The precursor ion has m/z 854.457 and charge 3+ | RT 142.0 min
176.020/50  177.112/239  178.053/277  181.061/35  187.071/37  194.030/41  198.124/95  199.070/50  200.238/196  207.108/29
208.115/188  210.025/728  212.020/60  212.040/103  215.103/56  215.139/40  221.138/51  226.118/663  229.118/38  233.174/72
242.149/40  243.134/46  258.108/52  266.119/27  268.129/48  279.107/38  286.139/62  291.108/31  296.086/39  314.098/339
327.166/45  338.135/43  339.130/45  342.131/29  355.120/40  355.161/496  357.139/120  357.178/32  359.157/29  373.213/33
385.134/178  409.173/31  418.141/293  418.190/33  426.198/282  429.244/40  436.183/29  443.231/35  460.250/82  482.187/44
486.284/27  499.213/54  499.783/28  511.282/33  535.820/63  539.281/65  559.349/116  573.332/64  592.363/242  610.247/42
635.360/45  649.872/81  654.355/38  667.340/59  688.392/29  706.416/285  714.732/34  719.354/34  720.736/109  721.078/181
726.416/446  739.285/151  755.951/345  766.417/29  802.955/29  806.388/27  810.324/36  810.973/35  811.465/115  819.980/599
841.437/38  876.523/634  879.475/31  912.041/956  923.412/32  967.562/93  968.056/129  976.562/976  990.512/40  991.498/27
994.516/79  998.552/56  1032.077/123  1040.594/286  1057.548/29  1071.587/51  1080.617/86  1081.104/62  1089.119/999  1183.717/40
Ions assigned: 1089.119 (y19++); 976.562 (y17++); 912.041 (y16++); 226.118 (int(PQ)); 876.523 (y15++); 819.980 (y14++); 355.161 (int(PQE)); 755.951 (y13++); 314.098 (b3+); 1040.594 (y18++); 706.416 (y12++); 426.198 (int(APQE)); 592.363 (y10++); 385.134 (b4+); 739.285 (b7+); 968.056 (y17-NH3++); 1032.077 (y18-NH3++); 357.139 (a4+); 811.465 (y14-NH3++); 198.124 (int(PQ-CO)); 967.562 (y17-H2O++); 460.250 (y4+); 649.872 (y11++); 539.281 (int(PQEAL)); 573.332 (y5+); 535.820 (y9++); 286.139 (int(PTS)); 667.340 (int(PQEALQ)); 258.108 (int(QE)); 199.070 (b2+); 268.129 (int(PTS-H2O)); 243.134 (int(EL)); 482.187 (b5+); 610.247 (b6+); 242.149 (int(LQ)); 215.139 (int(EL-CO)); 1183.717 (y10+); 296.086 (b3-H2O+); 229.118 (int(LD)); 187.071 (int(DA)); 810.324 (b8+); 810.973 (y14-H2O++); 181.061 (b2-H2O+); 923.412 (b9+); 486.284 (y8++)
Putative peptide: [Gln->pyro-Glu]-QSDAPQEALQVLDIVLRELPTSR [very high]
Mods: cyclisation to pyroglutamate on the N-terminus; Molecular formula: C111H185N31O38; Monoisotopic mass: 2560.3497 Da; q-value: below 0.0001; Observed mass: 2560.349 Da; Residues whose order the peaks leave open: Q1-S2, L16-E18, P20-R23

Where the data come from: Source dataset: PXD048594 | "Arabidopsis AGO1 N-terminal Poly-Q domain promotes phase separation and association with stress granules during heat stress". Sample organism: Arabidopsis thaliana. The sample: material: seedlings, GFP immunoprecipitate. Protein digestion was performed with trypsin. The mass spectrometer was Q Exactive Plus.